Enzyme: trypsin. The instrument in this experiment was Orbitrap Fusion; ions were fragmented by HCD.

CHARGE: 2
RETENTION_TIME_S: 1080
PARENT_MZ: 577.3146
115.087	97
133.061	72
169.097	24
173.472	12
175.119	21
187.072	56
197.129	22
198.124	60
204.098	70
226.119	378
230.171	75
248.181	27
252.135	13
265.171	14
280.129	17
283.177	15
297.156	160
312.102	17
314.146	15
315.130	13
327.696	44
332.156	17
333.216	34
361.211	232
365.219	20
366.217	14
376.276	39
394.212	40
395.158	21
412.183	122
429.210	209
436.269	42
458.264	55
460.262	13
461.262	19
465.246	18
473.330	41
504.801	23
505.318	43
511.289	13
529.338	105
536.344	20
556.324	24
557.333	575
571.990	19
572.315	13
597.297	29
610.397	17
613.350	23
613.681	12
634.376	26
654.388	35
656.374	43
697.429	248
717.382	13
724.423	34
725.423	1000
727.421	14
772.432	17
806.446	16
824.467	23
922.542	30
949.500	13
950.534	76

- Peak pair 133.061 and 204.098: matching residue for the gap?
  With a residue mass of 71.037, alanine (A) matches the gap of 71.037.

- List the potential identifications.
  1) [+229.1629]-MPVPAPQAN | 99%

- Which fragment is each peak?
  133.061	y1
169.097	int(PA)
187.072	y2-NH3
197.129	int(PV)
198.124	int(PQ-CO)
204.098	y2
226.119	int(PQ)
230.171	cleaved tag
297.156	int(APQ)
314.146	y3-H2O
315.130	y3-NH3
332.156	y3
333.216	a1
361.211	b1
365.219	int(PVPA)
394.212	int(PAPQ)
412.183	y4-NH3
429.210	y4
458.264	b2
465.246	int(PAPQA)
529.338	a3
557.333	b3
597.297	y6
654.388	b4
697.429	a5
725.423	b5
922.542	a7
950.534	b7

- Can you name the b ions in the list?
  b1, b2, b3, b4, b5 and b7.

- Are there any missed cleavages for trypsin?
  No.

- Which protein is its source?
  Fibrocystin-L (CHLRE_07g340450v5, A0A2K3DKH4), residues 481 to 489.